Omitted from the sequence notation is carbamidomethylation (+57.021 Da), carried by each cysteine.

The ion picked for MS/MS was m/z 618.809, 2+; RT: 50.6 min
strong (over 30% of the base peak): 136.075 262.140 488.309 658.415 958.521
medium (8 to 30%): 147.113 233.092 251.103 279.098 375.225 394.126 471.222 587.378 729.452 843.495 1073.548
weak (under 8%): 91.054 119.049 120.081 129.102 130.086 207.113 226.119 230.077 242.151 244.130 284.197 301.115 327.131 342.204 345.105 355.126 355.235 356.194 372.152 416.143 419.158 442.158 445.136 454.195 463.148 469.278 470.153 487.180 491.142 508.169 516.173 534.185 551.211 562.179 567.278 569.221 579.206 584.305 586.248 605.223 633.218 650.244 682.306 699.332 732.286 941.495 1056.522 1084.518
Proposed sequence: YDDNAAVLIDK
Chance of being right: 0.99
Explained intensity: 81%
Protein match: Large ribosomal subunit protein uL14c (rpl14, D5MAM6)
Fragment assignments: 129.10 = y1-H2O, 130.09 = y1-NH3, 136.08 = Imm-Y, 147.11 = y1, 230.08 = internal-DN, 242.15 = internal-AAV, 244.13 = y2-H2O, 251.10 = a2, 262.14 = y2, 279.10 = b2, 284.20 = internal-AVL, 301.12 = internal-DNA, 342.20 = internal-LID, 345.11 = internal-DDN, 355.24 = internal-AAVL, 356.19 = internal-NAAV, 372.15 = internal-DNAA, 375.23 = y3, 394.13 = b3, 416.14 = internal-DDNA, 488.31 = y4, 491.14 = b4-NH3, 508.17 = b4, 551.21 = a5, 562.18 = b5-NH3, 579.21 = b5, 587.38 = y5, 633.22 = b6-NH3, 650.24 = b6, 658.42 = y6, 729.45 = y7, 732.29 = b7-NH3, 843.50 = y8, 941.50 = y9-NH3, 958.52 = y9, 1056.52 = y10-NH3, 1073.55 = y10

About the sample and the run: The sample material stems from Lathyrus oleraceus. Sample conditions: material: chloroplast membrane fraction; extract: sucrose gradient membrane fraction, in-gel tryptic digest. Digest: trypsin. Instrument for these spectra: Orbitrap Eclipse.